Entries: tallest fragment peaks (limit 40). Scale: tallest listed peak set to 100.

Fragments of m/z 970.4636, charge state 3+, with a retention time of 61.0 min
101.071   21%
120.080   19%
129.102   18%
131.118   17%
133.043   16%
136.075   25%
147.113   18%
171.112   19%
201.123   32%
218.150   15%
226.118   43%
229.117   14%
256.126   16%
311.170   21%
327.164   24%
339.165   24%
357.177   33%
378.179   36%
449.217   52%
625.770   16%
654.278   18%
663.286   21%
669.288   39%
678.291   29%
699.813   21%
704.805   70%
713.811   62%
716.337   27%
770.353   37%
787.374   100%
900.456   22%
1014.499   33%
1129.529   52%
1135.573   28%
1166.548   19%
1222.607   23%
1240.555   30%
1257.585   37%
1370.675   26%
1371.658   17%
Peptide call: TPGAVNAC(cam)HLSC(cam)SALLQDNIAD(-h2o)AVAC(cam)AK
Estimated confidence: 85%
Formula: C120H197N37O41S3; Monoisotopic mass: 2908.3630 Da; Backbone bonds with an ion: 15 of 27; Precursor neutral mass: 2908.369 Da
Peak labels: imm Q = 101.071; y1-H2O = 129.102; imm C(cam) = 133.043; y1 = 147.113; a2 = 171.112; y2-NH3 = 201.123; y2 = 218.150; internal PGA = 226.118; b3 = 256.126; b4 = 327.164; internal AD(-h2o)AV = 339.165; internal LQD = 357.177; y3 = 378.179; y4 = 449.217; b12-H2O^2 = 625.770; b13-H2O^2 = 669.288; b13^2 = 678.291; b14-H2O^2 = 704.805; b14^2 = 713.811; y7 = 716.337; b15^2 = 770.353; y8 = 787.374; y9 = 900.456; y10 = 1014.499; y11 = 1129.529; y12-NH3 = 1240.555; y12 = 1257.585; y13 = 1370.675

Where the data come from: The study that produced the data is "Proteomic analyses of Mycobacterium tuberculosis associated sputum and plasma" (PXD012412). The study's record names Mycobacterium tuberculosis and Homo sapiens. Experimental condition: extract: FASP tryptic digest. Digestion was done with trypsin. Instrument and fragmentation method: Q Exactive, HCD.